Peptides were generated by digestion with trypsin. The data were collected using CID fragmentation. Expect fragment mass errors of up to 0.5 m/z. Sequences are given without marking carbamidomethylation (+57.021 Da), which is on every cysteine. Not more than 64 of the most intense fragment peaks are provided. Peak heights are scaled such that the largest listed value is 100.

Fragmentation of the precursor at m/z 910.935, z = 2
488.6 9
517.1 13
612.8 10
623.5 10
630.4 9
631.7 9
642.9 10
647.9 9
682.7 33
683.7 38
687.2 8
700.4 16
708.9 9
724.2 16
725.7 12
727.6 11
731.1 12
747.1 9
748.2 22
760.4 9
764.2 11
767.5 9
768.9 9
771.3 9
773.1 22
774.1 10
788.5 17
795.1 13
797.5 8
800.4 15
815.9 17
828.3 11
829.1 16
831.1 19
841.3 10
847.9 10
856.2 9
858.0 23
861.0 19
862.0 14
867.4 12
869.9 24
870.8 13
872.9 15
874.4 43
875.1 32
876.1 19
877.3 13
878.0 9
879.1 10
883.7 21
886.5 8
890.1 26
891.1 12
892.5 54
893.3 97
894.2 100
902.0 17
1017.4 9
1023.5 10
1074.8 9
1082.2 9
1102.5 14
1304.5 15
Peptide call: INMTCVNAETGLVDQR
Confidence: high
Chemical formula: C73H125N23O27S2; Calculated monoisotopic mass: 1819.8557 Da; Bond coverage: 6 of 15; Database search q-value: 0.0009; Neutral mass: 1819.855 Da; Residues whose order the peaks leave open: I1-N2, M3-V6, N7-E9, V13-R16
Peak annotations:
y4 517.1
y5 630.4
y6 687.2
y7 788.5
y10 1102.5
y14²⁺ 797.5
b12 1304.5
b8-H2O 886.5
precursor-H2O²⁺ 902.0